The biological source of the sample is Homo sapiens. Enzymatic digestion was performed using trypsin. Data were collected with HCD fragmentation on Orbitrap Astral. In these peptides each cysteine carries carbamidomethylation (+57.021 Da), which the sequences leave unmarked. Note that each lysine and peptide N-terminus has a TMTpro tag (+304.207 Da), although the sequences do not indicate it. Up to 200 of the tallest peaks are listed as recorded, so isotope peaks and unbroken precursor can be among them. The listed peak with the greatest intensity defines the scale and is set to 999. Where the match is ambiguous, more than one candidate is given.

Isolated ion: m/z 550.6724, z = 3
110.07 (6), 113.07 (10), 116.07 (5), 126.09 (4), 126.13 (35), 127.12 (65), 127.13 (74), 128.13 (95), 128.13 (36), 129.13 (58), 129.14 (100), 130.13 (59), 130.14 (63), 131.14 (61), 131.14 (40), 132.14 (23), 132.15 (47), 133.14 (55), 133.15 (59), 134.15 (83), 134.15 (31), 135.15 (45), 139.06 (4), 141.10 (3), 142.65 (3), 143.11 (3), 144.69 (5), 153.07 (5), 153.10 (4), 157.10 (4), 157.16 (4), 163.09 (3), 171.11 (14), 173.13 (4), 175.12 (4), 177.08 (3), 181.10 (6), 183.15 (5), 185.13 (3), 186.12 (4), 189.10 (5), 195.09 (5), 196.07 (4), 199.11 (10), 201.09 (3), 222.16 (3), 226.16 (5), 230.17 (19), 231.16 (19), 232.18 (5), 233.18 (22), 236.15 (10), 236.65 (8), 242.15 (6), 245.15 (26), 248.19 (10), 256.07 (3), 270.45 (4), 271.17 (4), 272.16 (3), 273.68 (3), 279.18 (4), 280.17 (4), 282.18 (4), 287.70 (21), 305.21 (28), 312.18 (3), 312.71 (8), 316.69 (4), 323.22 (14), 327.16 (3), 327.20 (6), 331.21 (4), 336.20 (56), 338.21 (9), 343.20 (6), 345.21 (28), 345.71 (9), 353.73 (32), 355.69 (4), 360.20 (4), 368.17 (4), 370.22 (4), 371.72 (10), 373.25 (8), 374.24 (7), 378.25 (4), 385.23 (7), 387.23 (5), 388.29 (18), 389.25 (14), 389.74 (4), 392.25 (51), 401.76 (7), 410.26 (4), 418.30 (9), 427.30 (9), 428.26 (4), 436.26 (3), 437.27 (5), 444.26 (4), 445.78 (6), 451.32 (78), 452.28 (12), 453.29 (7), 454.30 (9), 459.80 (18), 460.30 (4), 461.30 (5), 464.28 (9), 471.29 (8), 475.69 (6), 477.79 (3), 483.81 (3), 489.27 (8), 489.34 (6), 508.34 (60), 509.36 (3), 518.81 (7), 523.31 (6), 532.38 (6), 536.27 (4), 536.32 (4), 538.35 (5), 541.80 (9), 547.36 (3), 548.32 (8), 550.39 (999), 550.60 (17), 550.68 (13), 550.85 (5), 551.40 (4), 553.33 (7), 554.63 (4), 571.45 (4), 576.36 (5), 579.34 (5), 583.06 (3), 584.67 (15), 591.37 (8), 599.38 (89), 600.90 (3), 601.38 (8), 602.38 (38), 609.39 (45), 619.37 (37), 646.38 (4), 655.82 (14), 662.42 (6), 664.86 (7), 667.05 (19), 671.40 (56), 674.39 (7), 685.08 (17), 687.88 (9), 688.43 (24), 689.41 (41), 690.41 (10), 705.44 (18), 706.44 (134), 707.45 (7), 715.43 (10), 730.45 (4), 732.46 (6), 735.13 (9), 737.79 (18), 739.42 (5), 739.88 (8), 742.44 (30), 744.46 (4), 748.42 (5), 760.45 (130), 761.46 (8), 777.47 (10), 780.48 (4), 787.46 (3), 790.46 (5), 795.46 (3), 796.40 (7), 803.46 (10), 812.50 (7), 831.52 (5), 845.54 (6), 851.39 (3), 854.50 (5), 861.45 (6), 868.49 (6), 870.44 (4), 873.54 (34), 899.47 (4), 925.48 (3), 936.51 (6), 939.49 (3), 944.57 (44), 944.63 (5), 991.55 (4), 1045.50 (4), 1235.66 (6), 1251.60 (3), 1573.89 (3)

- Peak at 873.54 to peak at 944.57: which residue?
  The interval measures 71.03 and matches alanine (A), residue mass 71.04.

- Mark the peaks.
  451.32 (y1 +K); 226.16 (y1^2); 508.34 (y2 +G); 609.39 (y3 +T); 706.44 (y4 +P); 353.73 (y4^2); 777.47 (y5 +A); 389.25 (y5^2); 392.25 (b1 +S); 602.38 (b3 +PI); 689.41 (b4 +S); 760.45 (b5 +A); 873.54 (b6 +L); 944.57 (b7 +A); 591.37 (y3-18); 688.43 (y4-18); 345.21 (y4-17^2); 437.27 (y6-17^2); 471.29 (b2-18); 671.40 (b4-18); 742.44 (b5-18); 461.30 (a2); 732.46 (a5); 845.54 (a6); 171.11 (int(PT-28)); 181.10 (int(PT-18)); 185.13 (int(AL)); 199.11 (int(PT)); 282.18 (int(LAP)); 327.16 (int(APTG)); 343.20 (int(SALA)); 305.21 (cleaved tag); 126.13 (reporter); 127.12 (reporter); 127.13 (reporter); 128.13 (reporter); 128.13 (reporter); 129.13 (reporter); 129.14 (reporter); 130.13 (reporter); 130.14 (reporter); 131.14 (reporter); 131.14 (reporter); 132.14 (reporter); 132.15 (reporter); 133.14 (reporter); 133.15 (reporter); 134.15 (reporter); 134.15 (reporter); 135.15 (reporter); 345.71 (y4-17^2 iso1); 690.41 (b4 iso1)

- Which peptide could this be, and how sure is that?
  SPISALAPTGK
Confidence in the match: near certain, 99%